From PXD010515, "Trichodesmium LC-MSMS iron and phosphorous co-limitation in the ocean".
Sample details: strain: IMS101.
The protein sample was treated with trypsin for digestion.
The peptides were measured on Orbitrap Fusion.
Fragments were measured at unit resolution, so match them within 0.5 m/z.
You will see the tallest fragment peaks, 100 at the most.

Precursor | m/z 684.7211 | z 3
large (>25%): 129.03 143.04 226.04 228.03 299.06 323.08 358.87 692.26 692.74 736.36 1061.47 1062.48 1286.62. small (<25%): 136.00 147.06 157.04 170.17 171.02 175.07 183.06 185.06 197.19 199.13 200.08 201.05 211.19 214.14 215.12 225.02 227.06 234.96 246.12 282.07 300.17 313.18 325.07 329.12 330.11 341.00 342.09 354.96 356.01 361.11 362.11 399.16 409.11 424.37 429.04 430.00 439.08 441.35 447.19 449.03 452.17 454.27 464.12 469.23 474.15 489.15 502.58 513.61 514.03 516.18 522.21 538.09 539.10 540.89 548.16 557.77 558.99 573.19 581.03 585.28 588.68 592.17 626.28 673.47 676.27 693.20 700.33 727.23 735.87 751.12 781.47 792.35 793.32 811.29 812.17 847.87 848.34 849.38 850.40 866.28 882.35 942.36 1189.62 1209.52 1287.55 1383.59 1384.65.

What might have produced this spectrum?
- GIGLQISPPKPDIYVLADR | 99%

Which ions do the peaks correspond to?
y1 = 175.07; y3 = 361.11; y4 = 474.15; y5 = 573.19; y7 = 849.38; y9 = 1061.47; y10 = 1189.62; y11 = 1286.62; y12 = 1383.59; y12²⁺ = 692.26; y13²⁺ = 735.87; y14²⁺ = 792.35; b2 = 171.02; b3 = 228.03; b5 = 469.23; y1-H2O = 157.04; b4-H2O = 323.08; b5-NH3 = 452.17; a2 = 143.04; a3 = 200.08; a4 = 313.18; immonium Y = 136.00; y9 M+1 = 1062.48; y11 M+1 = 1287.55; y12 M+1 = 1384.65

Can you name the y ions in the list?
y1, y3, y4, y5, y7, y9, y10, y11, y12, y13 and y14.

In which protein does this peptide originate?
histidine kinase (Tery_1644, Q115A6), residues 118 to 136.